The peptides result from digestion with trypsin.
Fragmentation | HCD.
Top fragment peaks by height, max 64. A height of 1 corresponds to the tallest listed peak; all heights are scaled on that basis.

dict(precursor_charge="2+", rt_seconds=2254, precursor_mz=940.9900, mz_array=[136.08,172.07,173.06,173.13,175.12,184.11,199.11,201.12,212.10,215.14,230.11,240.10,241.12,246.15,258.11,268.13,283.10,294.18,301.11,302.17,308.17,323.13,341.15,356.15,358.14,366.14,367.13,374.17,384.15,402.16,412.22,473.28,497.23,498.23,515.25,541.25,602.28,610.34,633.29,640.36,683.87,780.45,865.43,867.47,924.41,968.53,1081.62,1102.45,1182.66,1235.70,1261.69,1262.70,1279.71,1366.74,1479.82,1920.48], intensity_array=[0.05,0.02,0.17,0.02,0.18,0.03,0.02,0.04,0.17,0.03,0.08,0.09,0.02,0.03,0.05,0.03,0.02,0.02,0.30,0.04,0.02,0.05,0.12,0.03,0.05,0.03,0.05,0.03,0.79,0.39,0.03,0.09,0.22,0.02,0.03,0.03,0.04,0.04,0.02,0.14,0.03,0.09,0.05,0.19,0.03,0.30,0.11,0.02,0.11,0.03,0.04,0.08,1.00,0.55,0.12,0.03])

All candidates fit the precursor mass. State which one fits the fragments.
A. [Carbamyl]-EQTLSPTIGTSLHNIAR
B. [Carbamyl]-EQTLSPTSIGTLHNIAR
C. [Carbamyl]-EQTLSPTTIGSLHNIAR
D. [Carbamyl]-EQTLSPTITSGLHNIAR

Chosen: D ([Carbamyl]-EQTLSPTITSGLHNIAR). Match counts for b and y ions: 17 for A, 16 for B, 17 for C and 19 for D.

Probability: 0.90
Ion assignments: b1 = 173.06 | int(LS-CO) = 173.13 | y1 = 175.12 | int(PT) = 199.11 | int(LS) = 201.12 | int(QT-H2O) = 212.10 | int(TL) = 215.14 | int(QT) = 230.11 | y2 = 246.15 | b2-H2O = 283.10 | b2 = 301.11 | int(TLS) = 302.17 | a3 = 374.17 | b3-H2O = 384.15 | b3 = 402.16 | y4 = 473.28 | b4-H2O = 497.23 | b4 = 515.25 | b5 = 602.28 | y5 = 610.34 | y12++ = 640.36 | y13++ = 683.87 | y7 = 780.45 | y8 = 867.47 | y9 = 968.53 | y10 = 1081.62 | y11 = 1182.66 | y12-H2O = 1261.69 | y12-NH3 = 1262.70 | y12 = 1279.71 | y13 = 1366.74 | y14 = 1479.82